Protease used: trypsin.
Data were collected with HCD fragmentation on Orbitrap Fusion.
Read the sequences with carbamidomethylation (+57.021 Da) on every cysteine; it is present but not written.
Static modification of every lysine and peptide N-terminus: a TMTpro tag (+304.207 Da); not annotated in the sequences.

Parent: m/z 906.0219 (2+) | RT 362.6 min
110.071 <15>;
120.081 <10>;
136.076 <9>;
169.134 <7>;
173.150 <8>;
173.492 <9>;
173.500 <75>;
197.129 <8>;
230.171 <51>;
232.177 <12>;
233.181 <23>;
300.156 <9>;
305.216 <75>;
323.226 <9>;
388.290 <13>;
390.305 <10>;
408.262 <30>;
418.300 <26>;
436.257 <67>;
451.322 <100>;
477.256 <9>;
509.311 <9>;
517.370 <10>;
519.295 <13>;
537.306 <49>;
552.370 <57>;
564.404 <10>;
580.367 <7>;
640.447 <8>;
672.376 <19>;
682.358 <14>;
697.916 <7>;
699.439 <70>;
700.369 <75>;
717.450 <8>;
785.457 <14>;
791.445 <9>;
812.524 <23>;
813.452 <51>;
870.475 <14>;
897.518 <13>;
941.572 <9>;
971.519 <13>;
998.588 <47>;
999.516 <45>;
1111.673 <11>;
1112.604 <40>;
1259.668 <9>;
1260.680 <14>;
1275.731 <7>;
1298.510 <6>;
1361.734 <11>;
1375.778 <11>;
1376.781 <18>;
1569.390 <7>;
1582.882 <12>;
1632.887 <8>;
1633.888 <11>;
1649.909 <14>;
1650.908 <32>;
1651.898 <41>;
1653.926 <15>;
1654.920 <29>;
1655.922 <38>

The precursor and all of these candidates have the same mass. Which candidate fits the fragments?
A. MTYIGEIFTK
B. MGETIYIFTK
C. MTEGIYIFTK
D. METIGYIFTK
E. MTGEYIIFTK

Choice A, MTYIGEIFTK. For the b and y ions, the match counts are 16 for A, 9 for B, 10 for C, 9 for D and 10 for E.

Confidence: high
Fragment matches:
| m/z | ion |
|---|---|
| 120.081 | immonium F |
| 136.076 | immonium Y |
| 300.156 | IGE internal |
| 305.216 | cleaved tag |
| 408.262 | a1 |
| 436.257 | b1 |
| 451.322 | y1 |
| 509.311 | a2 |
| 519.295 | b2-H2O |
| 537.306 | b2 |
| 552.370 | y2 |
| 672.376 | a3 |
| 682.358 | b3-H2O |
| 699.439 | y3 |
| 700.369 | b3 |
| 785.457 | a4 |
| 812.524 | y4 |
| 813.452 | b4 |
| 870.475 | b5 |
| 941.572 | y5 |
| 971.519 | a6 |
| 998.588 | y6 |
| 999.516 | b6 |
| 1111.673 | y7 |
| 1112.604 | b7 |
| 1259.668 | b8 |
| 1260.680 | b8 isotope |
| 1375.778 | y9 |
| 1376.781 | y9 isotope |